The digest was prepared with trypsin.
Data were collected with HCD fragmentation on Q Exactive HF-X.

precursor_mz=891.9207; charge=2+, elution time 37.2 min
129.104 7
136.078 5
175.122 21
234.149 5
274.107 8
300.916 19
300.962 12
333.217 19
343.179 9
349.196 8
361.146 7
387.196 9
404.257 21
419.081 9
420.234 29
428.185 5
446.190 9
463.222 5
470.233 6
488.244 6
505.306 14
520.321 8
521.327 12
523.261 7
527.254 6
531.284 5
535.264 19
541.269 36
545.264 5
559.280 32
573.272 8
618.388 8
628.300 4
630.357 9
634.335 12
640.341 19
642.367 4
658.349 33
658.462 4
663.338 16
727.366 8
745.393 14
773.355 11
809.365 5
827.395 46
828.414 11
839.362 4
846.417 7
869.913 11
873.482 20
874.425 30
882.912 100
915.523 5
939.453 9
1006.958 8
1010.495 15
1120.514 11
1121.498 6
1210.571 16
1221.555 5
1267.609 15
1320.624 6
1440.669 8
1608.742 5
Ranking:
1. EGRTEAEAFETVC[Carbamidomethyl]QR	very strong, 99%
Theoretical neutral mass: 1781.8003 Da; Mass error: +14.9 ppm; Matched intensity: 35%; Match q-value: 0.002; Protein: Alpha,alpha-phosphotrehalase (treC, A0A1D2LT62); Position in protein: 395-409; Organism: Brochothrix thermosphacta; Measured neutral mass: 1781.827 Da; Order not shown by the fragments: G2-R3, T4-E5, A6-E7, F9-E10, C13-Q14
Assigned peaks:
ion	m/z
y1	175.122
y5	663.338
y7	939.453
y7++	470.233
y8	1010.495
y10	1210.571
y12	1440.669
y14++	827.395
b3	343.179
b5	573.272
b7	773.355
b10	1120.514
b11	1221.555
b12	1320.624
y3-NH3	446.190
y4-NH3	545.264
p-H2O++	882.912